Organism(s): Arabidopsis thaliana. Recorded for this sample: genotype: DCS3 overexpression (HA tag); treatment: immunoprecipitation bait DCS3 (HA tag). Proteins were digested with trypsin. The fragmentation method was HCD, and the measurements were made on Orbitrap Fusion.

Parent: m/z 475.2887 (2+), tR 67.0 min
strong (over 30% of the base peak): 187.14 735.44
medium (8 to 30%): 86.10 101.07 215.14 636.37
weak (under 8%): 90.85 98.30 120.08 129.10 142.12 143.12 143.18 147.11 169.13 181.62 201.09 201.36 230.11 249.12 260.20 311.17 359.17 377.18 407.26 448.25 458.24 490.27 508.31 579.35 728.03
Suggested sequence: TIVGATFLK (prob. 0.99)
Modified residues: none
Elemental formula: C45H76N10O12
Share of listed intensity explained: 80%
Neutral mass: 948.563 Da
Residues the ladder does not order: T1-I2
Matched peaks: [(86.10, "Imm-L/I"), (120.08, "Imm-F"), (129.10, "y1-H2O"), (147.11, "y1"), (187.14, "a2"), (215.14, "b2"), (230.11, "internal GAT"), (249.12, "internal TF"), (260.20, "y2"), (377.18, "internal GATF"), (407.26, "y3"), (508.31, "y4"), (579.35, "y5"), (636.37, "y6"), (735.44, "y7")]